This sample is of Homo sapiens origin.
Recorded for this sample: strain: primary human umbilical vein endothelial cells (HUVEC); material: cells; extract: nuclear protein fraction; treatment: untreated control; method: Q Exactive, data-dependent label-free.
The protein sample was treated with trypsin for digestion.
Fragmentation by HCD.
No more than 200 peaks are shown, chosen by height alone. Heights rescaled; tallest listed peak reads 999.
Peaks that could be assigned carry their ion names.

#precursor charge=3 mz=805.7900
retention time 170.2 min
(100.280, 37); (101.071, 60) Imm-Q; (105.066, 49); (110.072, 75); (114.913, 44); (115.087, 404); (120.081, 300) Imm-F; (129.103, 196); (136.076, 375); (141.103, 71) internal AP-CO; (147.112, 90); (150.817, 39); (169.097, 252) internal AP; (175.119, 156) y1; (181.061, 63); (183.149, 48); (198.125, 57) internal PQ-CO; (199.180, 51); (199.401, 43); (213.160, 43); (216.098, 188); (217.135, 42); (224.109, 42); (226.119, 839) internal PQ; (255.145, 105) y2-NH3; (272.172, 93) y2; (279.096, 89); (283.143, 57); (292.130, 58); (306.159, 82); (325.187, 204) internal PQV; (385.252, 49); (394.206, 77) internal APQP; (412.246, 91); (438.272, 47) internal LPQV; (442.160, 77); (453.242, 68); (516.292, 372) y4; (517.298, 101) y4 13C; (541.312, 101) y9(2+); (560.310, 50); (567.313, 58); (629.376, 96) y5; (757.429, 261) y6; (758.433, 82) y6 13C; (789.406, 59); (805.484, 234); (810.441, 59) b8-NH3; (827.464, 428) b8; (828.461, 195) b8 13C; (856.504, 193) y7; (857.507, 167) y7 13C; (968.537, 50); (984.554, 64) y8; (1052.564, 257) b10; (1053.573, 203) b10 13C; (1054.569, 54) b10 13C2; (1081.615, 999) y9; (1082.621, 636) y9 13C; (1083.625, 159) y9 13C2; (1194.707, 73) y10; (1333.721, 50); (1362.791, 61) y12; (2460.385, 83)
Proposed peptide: KALLQDSAPQPALPQVQIPFPR at M+1
Match confidence: 90%
Elemental formula: C111H180N30O30
Calculated monoisotopic mass: 2413.3482 Da
Share of listed intensity explained: 70%
Bond coverage: 11 of 21
Observed mass: 2414.348 Da (M+1 peak)
Order not shown by the fragments: K1-A8, P9-Q10, P11-A12, P19-F20